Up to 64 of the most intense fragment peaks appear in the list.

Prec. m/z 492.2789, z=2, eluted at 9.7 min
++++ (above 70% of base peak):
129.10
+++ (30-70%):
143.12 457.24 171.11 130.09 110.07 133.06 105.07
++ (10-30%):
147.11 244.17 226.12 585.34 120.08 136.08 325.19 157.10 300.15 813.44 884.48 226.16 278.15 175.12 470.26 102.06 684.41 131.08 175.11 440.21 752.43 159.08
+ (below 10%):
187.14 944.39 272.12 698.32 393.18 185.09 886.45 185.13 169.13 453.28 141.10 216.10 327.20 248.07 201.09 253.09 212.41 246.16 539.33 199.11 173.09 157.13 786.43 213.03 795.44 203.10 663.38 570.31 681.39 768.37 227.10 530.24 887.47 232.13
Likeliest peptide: VAEVKPQVN (confident)
PTMs: none
Formula: C43H74N12O14
Theoretical neutral mass: 982.5447 Da
Explained intensity: 36%
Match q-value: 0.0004
From protein: NADPH-dependent alpha-keto amide reductase (YDL124W, Q07551)
Organism: Saccharomyces cerevisiae
Residues whose order the peaks leave open: P6-Q7
Peaks accounted for:
102.06  imm. E
133.06  y1
143.12  a2
171.11  b2
232.13  y2
300.15  b3
325.19  int. PQV
440.21  y4-17
453.28  int. VKPQ
457.24  y4
585.34  y5
684.41  y6
752.43  b7
795.44  y7-18
813.44  y7
884.48  y8

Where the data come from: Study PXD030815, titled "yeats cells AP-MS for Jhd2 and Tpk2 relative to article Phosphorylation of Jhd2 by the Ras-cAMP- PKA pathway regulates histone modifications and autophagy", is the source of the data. Source organism: Saccharomyces cerevisiae. Sample conditions: material: affinity-purified protein complexes from cell lysate; medium: YPD rich medium; time: grown to OD600 1.0; extract: anti-FLAG or IgG bead affinity purification, on-bead trypsin digest. The proteins had been digested by trypsin. Spectra were recorded on Q Exactive HF using HCD fragmentation.